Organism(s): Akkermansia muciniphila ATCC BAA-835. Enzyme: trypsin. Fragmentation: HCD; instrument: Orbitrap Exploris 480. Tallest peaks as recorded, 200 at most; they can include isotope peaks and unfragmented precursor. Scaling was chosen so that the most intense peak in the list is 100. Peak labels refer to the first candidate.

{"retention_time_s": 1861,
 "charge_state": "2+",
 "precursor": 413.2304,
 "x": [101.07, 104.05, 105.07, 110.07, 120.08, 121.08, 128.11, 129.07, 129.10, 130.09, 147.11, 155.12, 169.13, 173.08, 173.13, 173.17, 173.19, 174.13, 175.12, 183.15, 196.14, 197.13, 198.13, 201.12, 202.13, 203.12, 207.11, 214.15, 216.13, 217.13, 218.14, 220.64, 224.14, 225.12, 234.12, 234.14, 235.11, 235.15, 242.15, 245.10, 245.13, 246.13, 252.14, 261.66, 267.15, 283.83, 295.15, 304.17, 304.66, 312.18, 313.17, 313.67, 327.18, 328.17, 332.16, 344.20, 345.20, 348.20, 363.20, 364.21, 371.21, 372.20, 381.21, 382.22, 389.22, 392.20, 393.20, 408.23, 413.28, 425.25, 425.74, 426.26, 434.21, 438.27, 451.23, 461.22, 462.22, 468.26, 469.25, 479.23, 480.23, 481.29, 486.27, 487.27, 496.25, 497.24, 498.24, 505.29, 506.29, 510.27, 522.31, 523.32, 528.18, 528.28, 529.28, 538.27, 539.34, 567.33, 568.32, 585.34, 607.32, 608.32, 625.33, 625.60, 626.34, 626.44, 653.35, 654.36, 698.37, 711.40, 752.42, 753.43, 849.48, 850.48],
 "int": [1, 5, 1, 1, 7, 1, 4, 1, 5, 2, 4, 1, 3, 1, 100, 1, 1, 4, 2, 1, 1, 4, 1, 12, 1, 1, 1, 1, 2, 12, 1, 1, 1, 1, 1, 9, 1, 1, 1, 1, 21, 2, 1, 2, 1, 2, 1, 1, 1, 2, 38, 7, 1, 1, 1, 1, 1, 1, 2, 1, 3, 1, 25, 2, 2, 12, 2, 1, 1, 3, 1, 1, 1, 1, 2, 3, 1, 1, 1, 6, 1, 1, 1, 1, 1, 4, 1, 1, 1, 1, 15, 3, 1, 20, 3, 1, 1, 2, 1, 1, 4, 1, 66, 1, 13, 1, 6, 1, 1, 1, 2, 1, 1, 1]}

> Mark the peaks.
y1 +K (147.11), y2 +S (234.14), y3 +F (381.21), y4 +F (528.28), y5 +P (625.33), y5 2+ (313.17), b2 +SI (201.12), y1-H2O (129.10), y1-NH3 (130.09), y2-H2O (216.13), y3-H2O (363.20), y4-H2O (510.27), y5-H2O (607.32), y5-H2O 2+ (304.17), a2 (173.13), internal FS-CO (207.11), internal PF-CO (217.13), internal FS (235.11), internal PF (245.13), internal FF-CO (267.15), internal FF (295.15), internal PFF (392.20), internal PFFS (479.23), immonium F (120.08), immonium F isotope (121.08), a2 isotope (174.13), b2 isotope (202.13), internal PF-CO isotope (218.14), y2 isotope (235.15), internal PF isotope (246.13), y5-H2O 2+ isotope (304.66), y5 2+ isotope (313.67), y3-H2O isotope (364.21), internal PFF isotope (393.20), internal PFFS isotope (480.23), y4 isotope (529.28), y5-H2O isotope (608.32), y5 isotope (626.34)

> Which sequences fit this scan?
{"SIPFFSK": "confident"}
Probably mixed in: QLFPVMPLHR, charge 3, m/z 413.24; its peaks: y1 (175.12), b2 (242.15), y2 (312.18), b3 (389.22), b4 (486.27), y4 (522.31), b5 (585.34), y5 (653.35), y6 (752.42), y7 (849.48)